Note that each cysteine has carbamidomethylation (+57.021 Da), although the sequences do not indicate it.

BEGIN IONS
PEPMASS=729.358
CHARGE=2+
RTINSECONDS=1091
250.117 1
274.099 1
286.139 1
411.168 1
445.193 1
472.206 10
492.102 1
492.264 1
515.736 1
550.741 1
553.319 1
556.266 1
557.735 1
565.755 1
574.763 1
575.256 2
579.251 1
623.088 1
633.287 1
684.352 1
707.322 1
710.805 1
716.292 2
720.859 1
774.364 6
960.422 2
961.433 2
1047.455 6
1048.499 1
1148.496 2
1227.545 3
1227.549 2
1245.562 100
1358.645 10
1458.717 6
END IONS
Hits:
- VLPTSADPAENESK	99%
Modifications: none
Chemical formula: C61H100N16O25
Theoretical neutral mass: 1456.7046 Da
Share of listed intensity explained: 82%
Bond coverage: 7 of 13
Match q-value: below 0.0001
Protein match: Sugar ABC transporter, periplasmic sugar-binding protein (BruAb1_1340, Q57CG2)
Organism: Brucella abortus
Residues whose order the peaks leave open: P8-K14
Assigned peaks: 774.364 -> y7; 445.193 -> y8 2+; 960.422 -> y9; 1047.455 -> y10; 1148.496 -> y11; 574.763 -> y11 2+; 1245.562 -> y12; 1358.645 -> y13; 684.352 -> b7; 472.206 -> y9-NH3 2+; 565.755 -> y11-H2O 2+; 1227.549 -> y12-H2O; 720.859 -> precursor-NH3 2+; 286.139 -> PTS internal

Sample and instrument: Biological source: Brucella abortus. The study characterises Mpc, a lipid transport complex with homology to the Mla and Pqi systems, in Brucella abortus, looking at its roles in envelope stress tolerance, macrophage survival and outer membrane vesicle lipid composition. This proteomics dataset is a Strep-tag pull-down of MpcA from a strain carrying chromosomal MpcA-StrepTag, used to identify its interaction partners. Sample conditions: material: cell lysate; extract: Strep-tag affinity pull-down of MpcA (MagStrep XT beads). The digesting enzyme was trypsin. The mass spectrometer used for acquisition was timsTOF Pro.